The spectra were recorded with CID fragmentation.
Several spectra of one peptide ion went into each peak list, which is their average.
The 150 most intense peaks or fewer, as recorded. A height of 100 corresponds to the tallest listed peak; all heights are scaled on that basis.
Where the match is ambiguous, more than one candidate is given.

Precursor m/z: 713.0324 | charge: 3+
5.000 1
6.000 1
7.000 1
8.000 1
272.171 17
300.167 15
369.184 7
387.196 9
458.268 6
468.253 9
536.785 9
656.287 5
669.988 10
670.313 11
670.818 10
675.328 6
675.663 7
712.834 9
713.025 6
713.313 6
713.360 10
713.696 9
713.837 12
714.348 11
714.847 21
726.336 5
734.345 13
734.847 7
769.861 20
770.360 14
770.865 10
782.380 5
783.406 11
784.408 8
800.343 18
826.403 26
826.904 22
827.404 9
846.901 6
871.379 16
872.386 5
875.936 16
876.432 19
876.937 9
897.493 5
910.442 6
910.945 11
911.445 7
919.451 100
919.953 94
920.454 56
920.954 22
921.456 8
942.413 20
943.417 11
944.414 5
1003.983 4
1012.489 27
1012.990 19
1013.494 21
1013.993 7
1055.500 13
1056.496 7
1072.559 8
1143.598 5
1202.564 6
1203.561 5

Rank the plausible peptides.
IWSVLAQHFIAAGSHNEEK (high)

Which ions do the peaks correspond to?
272.171 (a2); 300.167 (b2); 369.184 (b3-H2O); 387.196 (b3); 468.253 (b8(2+)); 656.287 (y5); 670.313 (y12(2+)); 670.818 (y12(2+) iso1); 675.328 (y18(3+)); 675.663 (y18(3+) iso1); 713.025 (precursor(3+)); 713.360 (precursor(3+) iso1); 713.696 (precursor(3+) iso2); 734.345 (y13(2+)); 734.847 (y13(2+) iso1); 769.861 (y14(2+)); 770.360 (y14(2+) iso1); 770.865 (y14(2+) iso2); 800.343 (y7); 826.403 (y15(2+)); 826.904 (y15(2+) iso1); 827.404 (y15(2+) iso2); 871.379 (y8); 872.386 (y8 iso1); 875.936 (y16(2+)); 876.432 (y16(2+) iso1); 876.937 (y16(2+) iso2); 910.442 (y17-H2O(2+)); 910.945 (y17-NH3(2+)); 911.445 (y17-NH3(2+) iso1); 919.451 (y17(2+)); 919.953 (y17(2+) iso1); 920.454 (y17(2+) iso2); 920.954 (y17(2+) iso3); 942.413 (y9); 943.417 (y9 iso1); 944.414 (y9 iso2); 1003.983 (y18-NH3(2+)); 1012.489 (y18(2+)); 1012.990 (y18(2+) iso1); 1013.494 (y18(2+) iso2); 1013.993 (y18(2+) iso3); 1055.500 (y10); 1056.496 (y10 iso1); 1202.564 (y11); 1203.561 (y11 iso1)